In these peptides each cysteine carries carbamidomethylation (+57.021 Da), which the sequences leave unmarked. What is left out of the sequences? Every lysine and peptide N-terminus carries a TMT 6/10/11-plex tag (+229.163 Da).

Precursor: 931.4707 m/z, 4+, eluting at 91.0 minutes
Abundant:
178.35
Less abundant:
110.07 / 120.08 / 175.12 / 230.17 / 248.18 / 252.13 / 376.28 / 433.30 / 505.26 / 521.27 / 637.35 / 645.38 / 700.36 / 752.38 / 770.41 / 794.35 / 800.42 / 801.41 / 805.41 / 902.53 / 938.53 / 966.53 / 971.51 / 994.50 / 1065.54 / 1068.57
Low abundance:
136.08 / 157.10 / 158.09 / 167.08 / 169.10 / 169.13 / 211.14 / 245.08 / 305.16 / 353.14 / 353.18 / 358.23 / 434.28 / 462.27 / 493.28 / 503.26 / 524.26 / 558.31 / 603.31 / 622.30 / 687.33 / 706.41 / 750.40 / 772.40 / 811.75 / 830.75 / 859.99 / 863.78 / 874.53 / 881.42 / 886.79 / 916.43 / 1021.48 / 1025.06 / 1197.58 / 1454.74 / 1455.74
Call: GAM[+15.9949]PPAPVPPGTPAPPGPATMMPDGTLGLTPPTTER
Probability: 90%
Runners-up: n/a
Formula: C161[13C]4H265N40[15N]O50S3 | Calculated monoisotopic mass: 3721.8721 Da | Precursor neutral mass: 3721.854 Da | Residues the ladder does not order: G1-A2, P4-A6, P7-V8, P9-M22, P23-L27, G28-L29, P32-E35
Peak identities: 158.09 [y1-NH3], 175.12 [y1], 230.17 [cleaved tag], 358.23 [b2], 505.26 [b3], 603.31 [y5], 700.36 [y6], 706.41 [b6-CH4SO], 770.41 [b6], 801.41 [y7], 902.53 [b8-CH4SO], 938.53 [a8], 966.53 [b8], 971.51 [y9], 1454.74 [y14], 1455.74 [y14+i]
Likely co-fragmented peptide: NYDGDVQSDSVAQGYGSLGM[+15.9949]MTSVLVCPDGK, 4+, precursor 931.94. Ions: 376.28 [y1], 433.30 [y2], 622.30 [b3], 645.38 [y4], 794.35 [b5], 805.41 [y5], 1021.48 [b7]

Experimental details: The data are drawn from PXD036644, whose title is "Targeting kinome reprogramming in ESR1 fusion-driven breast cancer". Species listed for the study: Homo sapiens and Mus musculus. For digestion, trypsin was used. MS/MS on LTQ Orbitrap, fragmentation by HCD.